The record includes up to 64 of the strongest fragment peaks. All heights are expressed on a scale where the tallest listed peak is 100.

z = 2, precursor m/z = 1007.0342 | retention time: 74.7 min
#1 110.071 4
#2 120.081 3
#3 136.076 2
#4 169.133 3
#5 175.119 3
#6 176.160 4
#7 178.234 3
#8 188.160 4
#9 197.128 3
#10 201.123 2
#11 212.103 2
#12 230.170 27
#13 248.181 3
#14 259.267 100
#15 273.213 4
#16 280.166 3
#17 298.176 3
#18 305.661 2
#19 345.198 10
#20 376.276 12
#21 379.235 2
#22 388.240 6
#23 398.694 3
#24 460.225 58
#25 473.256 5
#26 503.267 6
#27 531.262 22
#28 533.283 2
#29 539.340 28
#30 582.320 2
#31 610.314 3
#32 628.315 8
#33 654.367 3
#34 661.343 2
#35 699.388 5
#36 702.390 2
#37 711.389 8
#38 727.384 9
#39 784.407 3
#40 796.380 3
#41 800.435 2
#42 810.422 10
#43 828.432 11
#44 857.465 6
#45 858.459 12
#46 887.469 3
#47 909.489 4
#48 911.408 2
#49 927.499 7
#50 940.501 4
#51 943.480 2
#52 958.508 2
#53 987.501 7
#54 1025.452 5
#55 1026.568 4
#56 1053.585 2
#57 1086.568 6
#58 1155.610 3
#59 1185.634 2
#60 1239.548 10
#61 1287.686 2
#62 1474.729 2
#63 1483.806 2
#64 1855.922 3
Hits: {"[TMT6plex]-DDAPVTVVEFGDYK[TMT6plex]": 0.99}
Chemical formula: C86[13C]8H143N17[15N]2O29
Calculated mass: 2012.0508 Da
Intensity explained: 58%
Bonds covered: 13 of 13
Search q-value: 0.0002
Protein: Disulfide bond formation protein D (bdbD, O32218)
Organism: Bacillus subtilis
Neutral mass: 2012.054 Da
Annotation: 376.276 y1 | 539.340 y2 | 654.367 y3 | 711.389 y4 | 858.459 y5 | 987.501 y6 | 1086.568 y7 | 1185.634 y8 | 345.198 b1 | 460.225 b2 | 531.262 b3 | 628.315 b4 | 727.384 b5 | 828.432 b6 | 927.499 b7 | 1026.568 b8 | 1155.610 b9 | 1474.729 b12 | 810.422 b6-H2O | 909.489 b7-H2O | 503.267 a3 | 699.388 a5 | 800.435 a6 | 169.133 PV-CO internal | 197.128 PV internal | 201.123 VT internal | 280.166 PVT-H2O internal | 298.176 PVT internal | 120.081 imm F | 136.076 imm Y | 230.170 tag ion

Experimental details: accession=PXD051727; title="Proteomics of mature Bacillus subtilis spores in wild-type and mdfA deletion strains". The analysed material came from Bacillus subtilis PY79. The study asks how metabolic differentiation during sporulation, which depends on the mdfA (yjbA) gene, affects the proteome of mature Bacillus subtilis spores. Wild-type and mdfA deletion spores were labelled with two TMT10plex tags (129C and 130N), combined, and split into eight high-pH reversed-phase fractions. The sample was digested using trypsin. The measurements were made on Orbitrap Fusion.